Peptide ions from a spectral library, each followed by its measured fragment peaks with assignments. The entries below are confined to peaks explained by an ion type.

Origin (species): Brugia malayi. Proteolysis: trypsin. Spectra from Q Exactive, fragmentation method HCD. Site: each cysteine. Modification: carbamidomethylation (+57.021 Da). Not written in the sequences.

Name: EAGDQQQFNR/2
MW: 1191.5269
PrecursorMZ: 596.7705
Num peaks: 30
101.071 68 imm. Q
102.055 38 a1
112.087 23 imm. R-NH3
120.081 51 imm. F
129.066 31 int AG
158.092 26 y1-NH3
173.055 33 int GD
173.091 78 a2
175.118 93 y1
183.076 88 b2-H2O
201.086 15 b2
240.097 50 b3-H2O
244.092 25 int DQ
257.123 16 int QQ
272.134 41 y2-NH3
289.161 71 y2
301.113 13 int GDQ
355.123 45 b4-H2O
372.149 17 int DQQ
419.203 21 y3-NH3
436.229 100 y3
483.181 25 b5-H2O
547.260 29 y4-NH3
564.287 83 y4
611.242 15 b6-H2O
675.317 27 y5-NH3
692.345 67 y5
803.376 33 y6-NH3
820.404 39 y6
992.450 45 y8
Confidence in the match: confident

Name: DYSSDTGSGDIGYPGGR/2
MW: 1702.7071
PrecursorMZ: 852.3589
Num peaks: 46
112.087 4 imm. R-NH3
136.075 32 imm. Y
145.061 2 int GS
155.081 6 int PG
157.060 6 int SS-H2O
158.092 7 y1-NH3
159.076 3 int TG
175.071 3 int SS
175.119 12 y1
199.071 3 int DT-H2O
212.103 6 int PGG
217.081 5 int DT
232.139 4 y2
242.076 3 int SGD-H2O
251.102 66 a2
260.087 3 int SGD
272.087 6 int SSD-H2O
272.135 5 y3-NH3
279.097 14 b2
289.161 4 y3
290.098 3 int SSD
304.113 3 int SDT
317.108 3 int GSGD
348.118 9 b3-H2O
366.128 5 b3
368.203 3 y4-H2O
369.187 18 y4-NH3
386.214 100 y4
391.144 3 int SSDT
435.150 5 b4-H2O
549.277 11 y5
606.298 31 y6
669.235 3 b6
719.381 23 y7
834.411 4 y8
843.353 4 p-H2O++
891.429 13 y9
978.463 6 y10
985.337 3 b10
1035.484 16 y11
1098.419 3 b11
1136.531 9 y12
1251.556 5 y13
1300.490 3 b13-H2O
1318.503 5 b13
1338.587 4 y14
Confidence in the match: confident

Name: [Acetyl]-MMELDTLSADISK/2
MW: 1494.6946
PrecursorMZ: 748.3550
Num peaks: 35
102.055 14 imm. E
104.053 100 imm. M
129.102 23 y1-H2O
130.086 10 y1-NH3
146.063 7 a1
147.113 14 y1
159.076 10 int SA
173.128 18 int LS-CO
183.113 8 int LS-H2O
187.144 13 int TL-CO
197.128 12 int TL-H2O
199.071 10 int DT-H2O
201.123 20 int LS
215.139 13 int TL
216.134 6 y2-H2O
217.082 10 int DT
229.117 7 int LD
233.095 16 int ME-CO
234.144 29 y2
261.090 52 int ME
274.103 19 int SAD
305.098 25 b2
347.228 9 y3
387.186 7 int LSAD
434.140 34 b3
462.254 10 y4
533.291 11 y5
547.223 10 b4
620.324 34 y6
733.408 12 y7
745.284 9 b6-H2O
834.456 15 y8
949.481 32 y9
1062.567 21 y10
1191.599 7 y11
Confidence in the match: confident

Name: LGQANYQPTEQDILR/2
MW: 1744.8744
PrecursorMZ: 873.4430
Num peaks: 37
101.072 20 imm. Q
136.076 14 imm. Y
158.093 5 y1-NH3
171.114 8 b2
175.120 20 y1
186.088 18 int GQ
200.104 4 int QA
244.094 5 int QD
250.118 5 int NY-CO
257.123 6 int GQA
271.175 6 a3
278.112 4 int NY
288.202 7 y2
292.128 5 int YQ
299.170 18 b3
349.149 5 int ANY
370.207 7 b4
401.285 17 y3
467.223 12 b5-NH3
484.250 5 b5
516.311 5 y4
571.234 7 int PTEQD
630.285 9 b6-NH3
644.370 9 y5
647.312 7 b6
758.343 10 b7-NH3
773.412 4 y6
775.370 9 b7
864.930 7 p-NH3++
953.501 4 y8-H2O
971.512 100 y8
1081.558 4 y9-H2O
1082.545 14 y9-NH3
1099.571 19 y9
1262.632 13 y10
1376.675 11 y11
1447.714 5 y12
Confidence in the match: confident

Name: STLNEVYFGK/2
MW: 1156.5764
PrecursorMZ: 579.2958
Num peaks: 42
102.055 9 imm. E
120.081 48 imm. F
129.102 53 y1-H2O
130.086 26 y1-NH3
136.076 71 imm. Y
147.113 31 y1
161.092 49 a2
171.076 39 b2-H2O
186.123 28 y2-H2O
187.107 10 y2-NH3
187.144 32 int TL-CO
189.087 42 b2
197.128 11 int TL-H2O
201.123 13 int EV-CO
204.134 100 y2
211.107 14 int EV-H2O
215.139 9 int TL
216.097 22 int NE-CO
226.082 17 int NE-H2O
228.134 28 int LN
229.118 10 int EV
235.143 13 int VY-CO
244.092 57 int NE
263.138 10 int VY
283.143 25 int YF-CO
284.160 28 b3-H2O
311.138 8 int YF
325.150 7 int NEV-H2O
343.160 40 int NEV
351.202 71 y3
357.176 16 int LNE
485.254 8 y8++
506.224 5 int NEVY
514.265 60 y4
545.256 6 b5
570.289 9 p-H2O++
613.333 30 y5
724.367 6 y6-H2O
742.375 26 y6
839.392 7 y7-NH3
856.418 66 y7
969.502 41 y8
Confidence in the match: confident